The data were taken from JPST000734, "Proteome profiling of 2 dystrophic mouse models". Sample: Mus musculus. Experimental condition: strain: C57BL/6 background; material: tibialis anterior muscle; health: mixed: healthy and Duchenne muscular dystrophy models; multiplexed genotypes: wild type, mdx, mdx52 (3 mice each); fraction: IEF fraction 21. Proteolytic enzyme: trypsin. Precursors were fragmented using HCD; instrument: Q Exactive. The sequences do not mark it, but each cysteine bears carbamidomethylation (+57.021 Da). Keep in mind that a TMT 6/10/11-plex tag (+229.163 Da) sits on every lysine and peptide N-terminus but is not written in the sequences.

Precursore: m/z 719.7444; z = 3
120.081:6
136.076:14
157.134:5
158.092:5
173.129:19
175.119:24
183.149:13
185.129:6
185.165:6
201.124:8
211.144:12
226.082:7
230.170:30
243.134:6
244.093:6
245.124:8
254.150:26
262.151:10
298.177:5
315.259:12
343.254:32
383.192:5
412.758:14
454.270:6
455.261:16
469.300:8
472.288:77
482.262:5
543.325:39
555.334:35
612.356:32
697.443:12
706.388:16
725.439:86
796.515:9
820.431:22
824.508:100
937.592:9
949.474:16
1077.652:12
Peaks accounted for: 136.08 is immonium Y, 157.13 is internal IA-CO, 158.09 is y1-NH3, 173.13 is internal SL-CO, 175.12 is y1, 183.15 is internal PL-CO, 185.13 is internal IA, 201.12 is internal SL, 211.14 is internal PL, 226.08 is internal EN-H2O, 230.17 is intact tag, 243.13 is internal LE, 244.09 is internal EN, 245.12 is y2-NH3, 262.15 is y2, 298.18 is internal PLS, 315.26 is a1, 343.25 is b1, 383.19 is internal PN[Deamidated]GL, 455.26 is y4-NH3, 472.29 is y4, 482.26 is internal PN[Deamidated]GLV, 543.33 is y5, 555.33 is b3, 612.36 is b4, 697.44 is a5, 706.39 is y6, 725.44 is b5, 796.52 is a6, 820.43 is y7, 824.51 is b6, 937.59 is b7, 949.47 is y8, 1077.65 is b9-H2O
Proposed sequence: LPN[Deamidated]GLVIASLENYAPLSR [high, 98%]
Molecular formula: C95[13C]4H162N23[15N]O29 | Precursor error: +3.2 ppm | Bond coverage: 13 of 17 | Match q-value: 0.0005 | Protein match: Cytochrome b-c1 complex subunit 2, mitochondrial (Uqcrc2, Q9DB77) | Order not shown by the fragments: P2-N3, A8-L10, P15-L16